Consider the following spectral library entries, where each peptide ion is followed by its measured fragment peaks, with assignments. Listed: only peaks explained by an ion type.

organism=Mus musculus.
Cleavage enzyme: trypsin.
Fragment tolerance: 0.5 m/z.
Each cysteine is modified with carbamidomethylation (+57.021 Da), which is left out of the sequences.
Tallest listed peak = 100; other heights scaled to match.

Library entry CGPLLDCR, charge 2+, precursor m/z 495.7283
133.02	21	a1
158.03	4	y1-NH3
175.05	6	y1
190.14	13	a2
218.03	17	b2
315.12	24	b3
318.12	6	y2-NH3
335.18	100	y2
387.18	10	y6 2+
428.31	4	b4
450.09	21	y3
563.24	44	y4
564.06	15	y4 isotope
676.27	23	y5
756.32	4	y6-NH3
773.48	40	y6
774.34	24	y6 isotope
830.29	9	y7
Match probability: 99%